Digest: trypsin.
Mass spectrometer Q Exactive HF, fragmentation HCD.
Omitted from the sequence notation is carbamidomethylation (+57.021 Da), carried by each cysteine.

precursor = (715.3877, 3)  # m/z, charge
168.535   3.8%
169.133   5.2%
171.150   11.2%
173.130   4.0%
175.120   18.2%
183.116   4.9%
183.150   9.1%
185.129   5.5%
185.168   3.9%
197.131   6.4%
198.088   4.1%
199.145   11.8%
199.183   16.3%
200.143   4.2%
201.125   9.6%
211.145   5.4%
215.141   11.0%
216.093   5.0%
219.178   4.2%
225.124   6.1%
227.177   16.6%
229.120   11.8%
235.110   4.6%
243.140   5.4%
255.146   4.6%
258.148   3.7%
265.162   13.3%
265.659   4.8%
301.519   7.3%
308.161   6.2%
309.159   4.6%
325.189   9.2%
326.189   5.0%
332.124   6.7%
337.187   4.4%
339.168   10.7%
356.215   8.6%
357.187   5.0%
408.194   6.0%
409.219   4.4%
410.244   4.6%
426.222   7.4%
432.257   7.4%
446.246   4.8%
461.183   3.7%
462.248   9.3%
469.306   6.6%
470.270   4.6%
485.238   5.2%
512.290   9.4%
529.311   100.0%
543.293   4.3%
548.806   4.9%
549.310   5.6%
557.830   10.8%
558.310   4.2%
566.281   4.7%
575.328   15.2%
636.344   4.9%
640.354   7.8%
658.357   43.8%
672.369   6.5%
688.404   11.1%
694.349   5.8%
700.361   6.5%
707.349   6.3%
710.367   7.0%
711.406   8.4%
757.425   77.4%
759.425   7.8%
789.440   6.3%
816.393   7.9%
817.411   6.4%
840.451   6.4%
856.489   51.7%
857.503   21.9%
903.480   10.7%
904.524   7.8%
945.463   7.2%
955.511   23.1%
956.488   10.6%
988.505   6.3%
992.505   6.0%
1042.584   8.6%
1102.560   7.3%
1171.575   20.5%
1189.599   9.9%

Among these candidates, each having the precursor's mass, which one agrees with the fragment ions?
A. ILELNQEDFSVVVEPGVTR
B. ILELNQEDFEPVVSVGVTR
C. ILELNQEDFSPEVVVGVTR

The peptide is ILELNQEDFSVVVEPGVTR (A).

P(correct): 99%
What each peak is:
  175.120 y1
  432.257 y4
  529.311 y5
  265.162 y5²⁺
  658.357 y6
  757.425 y7
  856.489 y8
  1042.584 y10
  227.177 b2
  356.215 b3
  469.306 b4
  711.406 b6
  840.451 b7
  1102.560 b9
  512.290 y5-NH3
  1171.575 b10-H2O
  199.183 a2
  171.150 internal VV-CO
  173.130 internal VT-CO
  199.145 internal VV
  201.125 internal VT
  229.120 internal VE
  235.110 internal FS
  258.148 internal GVT
  485.238 internal ELNQ